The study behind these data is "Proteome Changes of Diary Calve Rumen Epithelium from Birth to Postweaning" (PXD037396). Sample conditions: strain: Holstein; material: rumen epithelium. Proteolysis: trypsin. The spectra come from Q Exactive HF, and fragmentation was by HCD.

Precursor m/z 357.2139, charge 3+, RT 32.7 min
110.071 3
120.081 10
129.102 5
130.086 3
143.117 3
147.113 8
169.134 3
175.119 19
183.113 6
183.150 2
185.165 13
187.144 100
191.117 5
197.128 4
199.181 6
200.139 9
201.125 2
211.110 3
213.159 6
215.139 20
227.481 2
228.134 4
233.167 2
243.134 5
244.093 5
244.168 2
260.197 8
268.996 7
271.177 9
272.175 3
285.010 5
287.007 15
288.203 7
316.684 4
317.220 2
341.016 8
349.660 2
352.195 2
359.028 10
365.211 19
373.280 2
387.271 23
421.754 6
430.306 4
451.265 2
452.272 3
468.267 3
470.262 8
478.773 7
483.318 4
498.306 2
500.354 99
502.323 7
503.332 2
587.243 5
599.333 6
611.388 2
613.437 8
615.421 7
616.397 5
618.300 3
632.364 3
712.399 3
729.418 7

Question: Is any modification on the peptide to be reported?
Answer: No, there is none to report.

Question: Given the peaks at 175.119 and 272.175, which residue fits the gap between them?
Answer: Observed difference: 97.056. Matching residue: proline (P). Residue mass: 97.053.

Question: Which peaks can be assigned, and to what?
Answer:
120.081 imm F
175.119 y1
200.139 a2
211.110 b2-NH3
228.134 b2
272.175 y2
316.684 y5(2+)
365.211 y6(2+)
421.754 y7(2+)
468.267 y4-NH3
470.262 y8-NH3(2+)
478.773 y8(2+)
632.364 y5
712.399 y6-NH3
729.418 y6

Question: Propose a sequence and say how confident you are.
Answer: LNLPFGRPR (secure, 99%)

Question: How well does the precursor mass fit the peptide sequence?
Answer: theoretical_mz=357.2137; error=+0.6 ppm.